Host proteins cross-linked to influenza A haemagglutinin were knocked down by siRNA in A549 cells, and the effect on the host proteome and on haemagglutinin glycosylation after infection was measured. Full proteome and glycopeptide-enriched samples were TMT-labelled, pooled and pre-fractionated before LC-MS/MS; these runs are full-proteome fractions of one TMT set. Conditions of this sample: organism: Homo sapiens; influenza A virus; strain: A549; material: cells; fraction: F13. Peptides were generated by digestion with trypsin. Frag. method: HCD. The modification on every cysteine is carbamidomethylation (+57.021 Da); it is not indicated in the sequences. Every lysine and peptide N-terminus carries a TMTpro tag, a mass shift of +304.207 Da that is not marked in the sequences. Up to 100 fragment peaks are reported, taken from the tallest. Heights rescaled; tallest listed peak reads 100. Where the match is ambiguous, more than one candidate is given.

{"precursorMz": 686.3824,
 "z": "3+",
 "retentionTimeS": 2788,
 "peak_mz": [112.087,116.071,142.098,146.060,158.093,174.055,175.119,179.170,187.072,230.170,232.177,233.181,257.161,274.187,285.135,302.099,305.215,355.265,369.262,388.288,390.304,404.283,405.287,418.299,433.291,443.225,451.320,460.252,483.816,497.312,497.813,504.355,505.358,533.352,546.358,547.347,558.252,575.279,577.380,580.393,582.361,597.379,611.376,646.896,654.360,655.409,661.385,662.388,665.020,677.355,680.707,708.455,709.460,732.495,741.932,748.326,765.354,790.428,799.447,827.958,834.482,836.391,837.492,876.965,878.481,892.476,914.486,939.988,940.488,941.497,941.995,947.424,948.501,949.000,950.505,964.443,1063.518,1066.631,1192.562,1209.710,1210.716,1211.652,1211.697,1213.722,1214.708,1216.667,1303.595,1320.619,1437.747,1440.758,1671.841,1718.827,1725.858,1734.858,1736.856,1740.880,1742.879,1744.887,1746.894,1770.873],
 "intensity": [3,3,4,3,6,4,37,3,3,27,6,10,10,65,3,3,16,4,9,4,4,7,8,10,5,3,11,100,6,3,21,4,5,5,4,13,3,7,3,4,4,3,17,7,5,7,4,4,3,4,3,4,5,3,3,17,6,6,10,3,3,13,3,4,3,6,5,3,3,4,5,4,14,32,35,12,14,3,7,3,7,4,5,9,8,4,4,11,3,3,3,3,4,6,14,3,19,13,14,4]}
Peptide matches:
1. KQEVQAW[Trp->Kynurenin]DGEVR (fairly high)
Precursor mass error: +2.7 ppm; Cleavages seen: 11 of 11; Observed mass: 2056.125 Da; Residues the ladder does not order: none
Labelled peaks:
ion	m/z
Imm-R-NH3	112.087
y1-NH3	158.093
y1	175.119
internal GE	187.072
y2-NH3	257.161
y2	274.187
internal DGE	302.099
tag ion	305.215
b1²⁺	369.262
b2²⁺	433.291
y4-NH3	443.225
y4	460.252
b3²⁺	497.813
b4²⁺	547.347
y5-NH3	558.252
y5	575.279
b5²⁺	611.376
b6²⁺	646.896
precursor-NH3³⁺	680.707
b7²⁺	741.932
y6-NH3	748.326
y6	765.354
b8²⁺	799.447
b9²⁺	827.958
y7	836.391
b10²⁺	892.476
y8-NH3	947.424
y8	964.443
y9	1063.518
y10	1192.562
y11-NH3	1303.595
y11	1320.619